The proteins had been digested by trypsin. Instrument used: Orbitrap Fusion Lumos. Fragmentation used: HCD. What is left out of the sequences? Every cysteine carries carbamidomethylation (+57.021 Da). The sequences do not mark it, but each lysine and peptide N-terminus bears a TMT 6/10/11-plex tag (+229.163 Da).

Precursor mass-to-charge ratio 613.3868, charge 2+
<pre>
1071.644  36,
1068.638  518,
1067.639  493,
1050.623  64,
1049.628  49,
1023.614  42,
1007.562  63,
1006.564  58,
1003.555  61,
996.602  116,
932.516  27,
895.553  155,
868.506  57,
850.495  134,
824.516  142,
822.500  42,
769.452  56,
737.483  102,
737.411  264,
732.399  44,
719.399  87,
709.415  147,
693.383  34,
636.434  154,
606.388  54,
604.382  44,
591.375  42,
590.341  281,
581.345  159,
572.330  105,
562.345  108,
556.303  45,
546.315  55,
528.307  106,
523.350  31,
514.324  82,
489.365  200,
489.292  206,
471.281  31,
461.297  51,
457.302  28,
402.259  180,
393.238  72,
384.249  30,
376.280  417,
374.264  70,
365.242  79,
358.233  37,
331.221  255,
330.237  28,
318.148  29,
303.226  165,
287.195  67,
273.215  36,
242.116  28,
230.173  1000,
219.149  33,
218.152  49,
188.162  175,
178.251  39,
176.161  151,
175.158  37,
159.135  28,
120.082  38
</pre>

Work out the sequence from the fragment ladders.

Precursor (2+) at m/z 613.3868: neutral mass 1224.759 Da.

y ions, from the C-terminus, starting at water plus a proton (19.018):
y1 376.280: +357.262 = K(+229.16)
y2 489.365: +113.085 = L/I
y3 636.434: +147.069 = F
y4 737.483: +101.049 = T
y5 824.516: +87.033 = S
y6 895.553: +71.037 = A
Gap from the last y ion to MH+: 330.21 = T with the terminal +229.16

b ions, from the N-terminus, starting at a proton (1.007):
b1 331.221: +330.214 = T with the terminal +229.16
b2 402.259: +71.038 = A
b3 489.292: +87.033 = S
b4 590.341: +101.049 = T
b5 737.411: +147.070 = F
b6 850.495: +113.084 = L/I
Mass difference, last b ion to MH+ minus H2O: 357.26 = K(+229.16)

TASTFLK matches; calculated mass 1224.748 Da. The mass differences alone cannot distinguish L from I.

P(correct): 99%
Explained peaks:
- 120.082: immonium F
- 230.173: tag ion
- 303.226: a1
- 331.221: b1
- 374.264: a2
- 376.280: y1
- 384.249: b2-H2O
- 402.259: b2
- 461.297: a3
- 471.281: b3-H2O
- 489.292: b3
- 489.365: y2
- 562.345: a4
- 572.330: b4-H2O
- 590.341: b4
- 604.382: precursor-H2O^2
- 636.434: y3
- 709.415: a5
- 719.399: b5-H2O
- 737.411: b5
- 737.483: y4
- 822.500: a6
- 824.516: y5
- 850.495: b6
- 895.553: y6